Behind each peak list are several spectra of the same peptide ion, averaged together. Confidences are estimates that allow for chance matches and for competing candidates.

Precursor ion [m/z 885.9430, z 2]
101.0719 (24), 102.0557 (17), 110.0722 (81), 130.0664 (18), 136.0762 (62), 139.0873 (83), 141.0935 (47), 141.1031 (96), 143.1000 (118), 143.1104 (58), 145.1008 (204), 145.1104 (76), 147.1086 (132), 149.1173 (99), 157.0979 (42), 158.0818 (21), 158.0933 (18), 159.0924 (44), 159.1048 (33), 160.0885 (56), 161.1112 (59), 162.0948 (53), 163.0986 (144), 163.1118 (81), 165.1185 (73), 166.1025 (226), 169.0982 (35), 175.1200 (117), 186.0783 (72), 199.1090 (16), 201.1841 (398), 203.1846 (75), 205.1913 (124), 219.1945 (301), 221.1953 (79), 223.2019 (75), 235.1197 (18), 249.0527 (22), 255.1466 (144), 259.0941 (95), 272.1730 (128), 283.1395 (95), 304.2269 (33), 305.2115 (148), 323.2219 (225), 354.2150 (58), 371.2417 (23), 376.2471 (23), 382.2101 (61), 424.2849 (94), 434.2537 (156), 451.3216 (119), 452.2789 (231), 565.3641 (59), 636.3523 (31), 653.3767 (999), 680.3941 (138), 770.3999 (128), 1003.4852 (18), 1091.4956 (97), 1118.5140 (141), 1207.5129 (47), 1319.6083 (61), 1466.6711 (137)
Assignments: 136.0762 is imm(Y) | 158.0933 is y1-NH3+ | 175.1200 is y1+ | 255.1466 is y2-NH3+ | 272.1730 is y2+ | 283.1395 is int(PAN) | 305.2115 is whole tag | 354.2150 is y3-NH3+ | 371.2417 is y3+ | 382.2101 is int(PANV) | 424.2849 is a1+ | 452.2789 is b1+ | 565.3641 is b2+ | 636.3523 is y6-NH3+ | 653.3767 is y6+ | 680.3941 is b3+ | 1003.4852 is b5+ | 1091.4956 is y9+ | 1118.5140 is b6+ | 1319.6083 is y11+
Suggested sequence: [+304.2054]-FLDYC[+57.0215]DPANVPR
Match confidence: secure
Explained intensity: 40% | Bond coverage: 8 of 11 | Taxon: Escherichia coli | Residues the ladder does not order: Y4-C5, P7-N9

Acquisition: Taxonomy: Escherichia coli. Fragmentation type: HCD.